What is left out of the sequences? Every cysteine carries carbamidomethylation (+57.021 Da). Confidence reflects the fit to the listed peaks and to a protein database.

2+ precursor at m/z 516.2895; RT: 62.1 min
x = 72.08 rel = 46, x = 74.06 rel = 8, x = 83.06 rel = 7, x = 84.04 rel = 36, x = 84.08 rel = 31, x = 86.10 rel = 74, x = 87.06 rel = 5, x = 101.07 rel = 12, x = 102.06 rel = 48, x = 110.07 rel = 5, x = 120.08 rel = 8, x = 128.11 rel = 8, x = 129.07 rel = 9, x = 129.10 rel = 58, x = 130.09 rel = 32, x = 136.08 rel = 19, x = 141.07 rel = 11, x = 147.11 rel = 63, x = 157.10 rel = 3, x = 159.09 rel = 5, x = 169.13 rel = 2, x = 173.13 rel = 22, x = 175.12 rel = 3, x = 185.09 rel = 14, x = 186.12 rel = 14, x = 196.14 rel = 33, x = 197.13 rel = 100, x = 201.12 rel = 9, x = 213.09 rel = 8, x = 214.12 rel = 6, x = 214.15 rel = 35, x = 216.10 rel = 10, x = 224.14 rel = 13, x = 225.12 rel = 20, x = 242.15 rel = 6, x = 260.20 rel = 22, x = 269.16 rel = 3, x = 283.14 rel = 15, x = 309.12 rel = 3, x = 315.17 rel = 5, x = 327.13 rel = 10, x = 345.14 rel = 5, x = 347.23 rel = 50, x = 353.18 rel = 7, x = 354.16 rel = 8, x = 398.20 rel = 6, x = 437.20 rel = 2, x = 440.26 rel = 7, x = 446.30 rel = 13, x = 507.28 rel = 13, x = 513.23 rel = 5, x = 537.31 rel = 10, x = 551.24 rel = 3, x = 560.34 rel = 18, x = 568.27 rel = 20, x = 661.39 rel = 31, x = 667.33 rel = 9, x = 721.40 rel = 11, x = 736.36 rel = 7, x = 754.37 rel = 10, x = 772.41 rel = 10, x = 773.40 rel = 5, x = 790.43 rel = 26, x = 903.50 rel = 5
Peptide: QLETNVSLK
Match confidence: very strong
Alternative assignments: n/a
Mods: none | Mass error: -1.4 ppm
Fragment ions: 147.11 (y1) | 260.20 (y2) | 347.23 (y3) | 446.30 (y4) | 560.34 (y5) | 661.39 (y6) | 790.43 (y7) | 242.15 (b2) | 129.10 (y1-H2O) | 130.09 (y1-NH3) | 772.41 (y7-H2O) | 773.40 (y7-NH3) | 224.14 (b2-H2O) | 225.12 (b2-NH3) | 353.18 (b3-H2O) | 354.16 (b3-NH3) | 568.27 (b5-H2O) | 667.33 (b6-H2O) | 754.37 (b7-H2O) | 101.07 (a1) | 214.15 (a2) | 507.28 (precursor-H2O^2) | 173.13 (int(SL-CO)) | 186.12 (int(NV-CO)) | 201.12 (int(SL)) | 214.12 (int(NV)) | 216.10 (int(TN)) | 315.17 (int(TNV)) | 327.13 (int(ETN-H2O)) | 345.14 (int(ETN)) | 72.08 (Imm-V) | 74.06 (Imm-T) | 84.04 (Imm-E-H2O) | 84.08 (Imm-K-NH3) | 86.10 (Imm-L/I) | 87.06 (Imm-N) | 102.06 (Imm-E)

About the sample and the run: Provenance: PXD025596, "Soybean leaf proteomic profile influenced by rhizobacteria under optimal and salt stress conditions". Sampled organism(s): Glycine max. Soybean seeds were inoculated with the rhizobacteria Rhizobium sp. SL42, Hydrogenophaga sp. SL48, or both, with or without Bradyrhizobium japonicum, and grown under optimal or 150 mM NaCl conditions. Leaf proteomes were compared between inoculated and control plants to study growth promotion and salt stress responses. Peptides were produced with trypsin as the protease. Measurements were performed with Q Exactive HF as the instrument.